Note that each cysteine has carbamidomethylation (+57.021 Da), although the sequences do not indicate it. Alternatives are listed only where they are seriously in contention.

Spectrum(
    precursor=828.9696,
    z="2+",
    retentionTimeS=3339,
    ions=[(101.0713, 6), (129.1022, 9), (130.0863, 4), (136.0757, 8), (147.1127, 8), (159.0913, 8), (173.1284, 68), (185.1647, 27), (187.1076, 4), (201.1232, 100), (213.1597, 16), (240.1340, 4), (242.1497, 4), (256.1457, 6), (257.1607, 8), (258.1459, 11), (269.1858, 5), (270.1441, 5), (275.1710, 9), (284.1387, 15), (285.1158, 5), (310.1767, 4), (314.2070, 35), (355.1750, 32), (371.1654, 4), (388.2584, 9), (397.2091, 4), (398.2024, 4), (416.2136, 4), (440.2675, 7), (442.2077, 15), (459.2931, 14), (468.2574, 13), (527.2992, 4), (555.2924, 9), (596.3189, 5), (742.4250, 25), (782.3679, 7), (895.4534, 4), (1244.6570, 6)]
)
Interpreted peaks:
* 101.0713 = imm Q
* 129.1022 = y1-H2O
* 130.0863 = y1-NH3
* 147.1127 = y1
* 159.0913 = imm W
* 173.1284 = a2
* 185.1647 = VL-CO internal
* 187.1076 = VS internal
* 201.1232 = b2
* 213.1597 = VL internal
* 242.1497 = IQ internal
* 256.1457 = PW-CO internal
* 257.1607 = y2-H2O
* 258.1459 = y2-NH3
* 275.1710 = y2
* 284.1387 = PW internal
* 314.2070 = b3
* 355.1750 = PWA internal
* 388.2584 = y3
* 442.2077 = SPWA internal
* 459.2931 = y4
* 468.2574 = PWAI internal
* 596.3189 = PWAIQ internal
* 742.4250 = y6
* 1244.6570 = y12
Peptide: TVLVSGSALSPWAIQK
Match confidence: secure, 99%
Elemental formula: C76H125N19O22
Mass error: -0.0 ppm
Source protein: Neuroligin (Nlg2, Q6NR70)
Species: Drosophila melanogaster
Order taken from the database: T1-V2, S5-S10, P11-W12

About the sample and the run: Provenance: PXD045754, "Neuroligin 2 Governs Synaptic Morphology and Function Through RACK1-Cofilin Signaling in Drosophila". Sample origin: Drosophila melanogaster. The study asks how Drosophila Neuroligin 2 (DNlg2) controls F-actin assembly at the neuromuscular junction. Mass spectrometry was used to find DNlg2-interacting proteins. One experiment used GFP-Trap pull-down of EGFP-tagged DNlg2 against a GFP-only control. The other used GST pull-downs of the extracellular and intracellular DNlg2 fragments incubated with adult fly head lysate. Conditions of this sample: extract: affinity pull-down. Protein digestion was performed with trypsin. Run on Q Exactive, fragmented with HCD.